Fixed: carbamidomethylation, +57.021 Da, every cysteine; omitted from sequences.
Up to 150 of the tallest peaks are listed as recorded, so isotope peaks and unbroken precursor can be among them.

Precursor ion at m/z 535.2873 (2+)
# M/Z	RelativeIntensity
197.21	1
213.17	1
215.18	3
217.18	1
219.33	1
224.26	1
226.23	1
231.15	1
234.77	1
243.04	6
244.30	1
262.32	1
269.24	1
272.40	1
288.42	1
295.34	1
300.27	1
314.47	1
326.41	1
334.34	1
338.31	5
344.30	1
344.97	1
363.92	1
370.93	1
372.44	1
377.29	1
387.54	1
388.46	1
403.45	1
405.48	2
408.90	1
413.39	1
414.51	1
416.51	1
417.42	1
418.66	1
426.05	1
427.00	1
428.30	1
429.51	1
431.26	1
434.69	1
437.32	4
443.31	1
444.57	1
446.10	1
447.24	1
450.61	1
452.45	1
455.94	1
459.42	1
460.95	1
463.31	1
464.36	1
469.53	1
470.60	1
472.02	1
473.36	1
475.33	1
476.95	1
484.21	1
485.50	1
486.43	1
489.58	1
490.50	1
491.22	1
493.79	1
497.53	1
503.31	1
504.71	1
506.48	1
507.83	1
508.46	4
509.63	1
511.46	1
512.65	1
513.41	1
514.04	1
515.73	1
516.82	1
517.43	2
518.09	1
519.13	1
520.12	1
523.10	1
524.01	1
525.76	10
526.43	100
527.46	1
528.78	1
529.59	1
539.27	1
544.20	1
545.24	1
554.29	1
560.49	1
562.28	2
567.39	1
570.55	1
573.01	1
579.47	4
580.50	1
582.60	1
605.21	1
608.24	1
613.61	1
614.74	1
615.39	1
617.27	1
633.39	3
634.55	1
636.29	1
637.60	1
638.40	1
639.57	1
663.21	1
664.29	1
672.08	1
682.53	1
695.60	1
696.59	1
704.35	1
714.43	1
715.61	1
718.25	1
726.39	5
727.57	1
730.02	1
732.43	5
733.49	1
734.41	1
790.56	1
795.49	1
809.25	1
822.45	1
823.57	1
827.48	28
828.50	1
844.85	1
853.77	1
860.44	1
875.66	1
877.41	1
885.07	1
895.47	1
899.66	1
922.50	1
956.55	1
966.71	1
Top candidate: LETFAAVYR [0.99]
Theoretical neutral mass: 1068.5604 Da
Matched intensity: 75%
Bond coverage: 6 of 8
Neutral mass: 1068.560 Da
Labelled peaks: a2 at 215.18, b2 at 243.04, y2 at 338.31, y7-H2O^2 at 405.48, y3 at 437.32, y4 at 508.46, y4+i at 509.63, p-H2O^2 at 526.43, y5 at 579.47, y5+i at 580.50, b6 at 633.39, b6+i at 634.55, y6 at 726.39, y6+i at 727.57, b7 at 732.43, b7+i at 733.49, y7 at 827.48, y7+i at 828.50

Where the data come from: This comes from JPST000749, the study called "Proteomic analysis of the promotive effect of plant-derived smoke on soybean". The sample: organism: Glycine max (soybean). Protease: trypsin. Note that the instrument was LTQ Orbitrap. Fragment masses are of low resolution, good to about 0.5 m/z.